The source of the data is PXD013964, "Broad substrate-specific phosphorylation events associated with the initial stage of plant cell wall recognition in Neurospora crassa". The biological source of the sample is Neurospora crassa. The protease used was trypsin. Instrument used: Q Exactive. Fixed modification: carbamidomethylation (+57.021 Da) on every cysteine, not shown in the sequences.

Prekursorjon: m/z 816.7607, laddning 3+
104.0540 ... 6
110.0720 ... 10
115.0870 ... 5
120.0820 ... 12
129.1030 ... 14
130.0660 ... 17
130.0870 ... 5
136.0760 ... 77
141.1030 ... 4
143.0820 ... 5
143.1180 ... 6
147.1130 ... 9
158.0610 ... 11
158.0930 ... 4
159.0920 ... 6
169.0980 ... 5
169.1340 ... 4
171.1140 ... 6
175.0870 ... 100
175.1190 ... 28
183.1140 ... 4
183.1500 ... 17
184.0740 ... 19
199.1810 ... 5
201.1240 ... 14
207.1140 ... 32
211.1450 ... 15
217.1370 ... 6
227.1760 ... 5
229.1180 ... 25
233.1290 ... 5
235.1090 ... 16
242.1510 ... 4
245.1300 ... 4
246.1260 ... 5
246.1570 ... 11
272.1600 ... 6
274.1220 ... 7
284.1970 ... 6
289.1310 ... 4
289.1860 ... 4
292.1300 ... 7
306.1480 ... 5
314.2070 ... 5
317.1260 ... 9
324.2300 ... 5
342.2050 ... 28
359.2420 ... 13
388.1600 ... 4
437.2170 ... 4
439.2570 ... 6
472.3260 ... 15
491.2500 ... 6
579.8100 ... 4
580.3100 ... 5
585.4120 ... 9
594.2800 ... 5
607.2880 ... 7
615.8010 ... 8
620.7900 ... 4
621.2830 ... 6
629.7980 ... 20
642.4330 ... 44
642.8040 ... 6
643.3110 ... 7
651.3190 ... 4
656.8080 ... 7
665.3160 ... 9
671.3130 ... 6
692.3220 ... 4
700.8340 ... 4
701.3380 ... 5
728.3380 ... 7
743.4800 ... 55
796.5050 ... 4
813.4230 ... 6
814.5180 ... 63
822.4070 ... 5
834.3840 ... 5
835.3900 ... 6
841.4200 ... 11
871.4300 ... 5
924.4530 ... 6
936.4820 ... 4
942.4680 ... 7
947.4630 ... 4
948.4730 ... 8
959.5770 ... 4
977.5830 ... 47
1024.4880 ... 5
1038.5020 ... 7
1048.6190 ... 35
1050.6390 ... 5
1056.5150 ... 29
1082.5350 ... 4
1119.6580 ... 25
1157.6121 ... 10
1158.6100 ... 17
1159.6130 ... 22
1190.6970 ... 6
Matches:
1. AYGIEHGLTNW[+15.9949]AAAYATGLLLAR - fairly high
PTMs: oxidation on W11; Elemental formula: C112H170N30O32; Monoisotopic mass: 2447.2597 Da; Mass error: +0.2 ppm; Share of listed intensity explained: 59%; Source protein: Large ribosomal subunit protein uL18 (rpl-5, O59953); Location: 85-107; Taxon: Neurospora crassa; Order not fixed by the main ion series: A1-Y2, I4-H6
Fragment ions:
y1: 175.1190
y2: 246.1570
y3: 359.2420
y4: 472.3260
y5: 585.4120
y6: 642.4330
y7: 743.4800
y8: 814.5180
y9: 977.5830
y10: 1048.6190
y11: 1119.6580
y12: 1190.6970
b2: 235.1090
b3: 292.1300
b6: 671.3130
b7: 728.3380
b8: 841.4200
b9: 942.4680
b10: 1056.5150
b11 2+: 629.7980
b12 2+: 665.3160
b13 2+: 700.8340
y1-NH3: 158.0930
y8-H2O: 796.5050
y9-H2O: 959.5770
b3-H2O: 274.1220
b9-H2O: 924.4530
b10-H2O: 1038.5020
b11-H2O 2+: 620.7900
b11-NH3 2+: 621.2830
b12-NH3 2+: 656.8080
b13-NH3 2+: 692.3220
a2: 207.1140
a8: 813.4230
internal AA-CO: 115.0870
internal AA: 143.0820
internal GI-CO: 143.1180
internal GI: 171.1140
internal LL-CO: 199.1810
internal LL: 227.1760
internal GLT: 272.1600
internal GLL: 284.1970
internal NW[+15.9949]-CO: 289.1310
internal AAY: 306.1480
internal NW[+15.9949]: 317.1260
internal NW[+15.9949]A: 388.1600
internal GIEH: 437.2170
H immonium: 110.0720
Y immonium: 136.0760
W immonium: 159.0920
b13 2+ isotope: 701.3380